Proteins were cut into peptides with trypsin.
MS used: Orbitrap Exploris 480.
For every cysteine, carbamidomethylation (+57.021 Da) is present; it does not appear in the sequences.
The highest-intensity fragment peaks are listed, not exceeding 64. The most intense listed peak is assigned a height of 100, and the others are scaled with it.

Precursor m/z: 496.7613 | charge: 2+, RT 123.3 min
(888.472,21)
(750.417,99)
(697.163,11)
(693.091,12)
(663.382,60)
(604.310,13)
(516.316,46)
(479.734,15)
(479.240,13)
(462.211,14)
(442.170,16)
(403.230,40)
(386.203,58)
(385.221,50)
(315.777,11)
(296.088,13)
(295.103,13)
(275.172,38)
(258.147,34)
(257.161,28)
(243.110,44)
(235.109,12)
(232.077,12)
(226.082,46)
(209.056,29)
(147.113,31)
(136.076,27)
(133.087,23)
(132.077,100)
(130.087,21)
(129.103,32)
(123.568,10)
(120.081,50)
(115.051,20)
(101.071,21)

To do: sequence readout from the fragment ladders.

Precursor m/z 496.7613 at 2+ works out to 991.508 Da neutral mass.

We read the y series from the C-terminus, starting from water plus a proton (19.018):
y1 147.113: +128.095 = K
y2 275.172: +128.059 = Q
y3 403.230: +128.058 = Q
y4 516.316: +113.086 = L/I
y5 663.382: +147.066 = F
y6 750.417: +87.035 = S
The whole peptide (MH+) lies 242.10 above the last y ion, matching a gap that fits N + Q (order open)

These singly charged ions give only part of the sequence: {242.10}SFLQQK. I and L are not distinguished.

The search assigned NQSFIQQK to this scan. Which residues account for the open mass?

- NQ: calculated 242.102, observed 242.10
The whole peptide comes to 991.509 Da, against 991.508 measured.

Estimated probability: 0.99
Peak labels: {"y6": 750.417, "y5": 663.382, "y3-NH3": 386.203, "imm F": 120.081, "y3-H2O": 385.221, "y4": 516.316, "b2-NH3": 226.082, "b2": 243.110, "y3": 403.230, "y2": 275.172, "y2-NH3": 258.147, "y1-H2O": 129.103, "y1": 147.113, "y2-H2O": 257.161, "y1-NH3": 130.087, "imm Q": 101.071, "int SF": 235.109}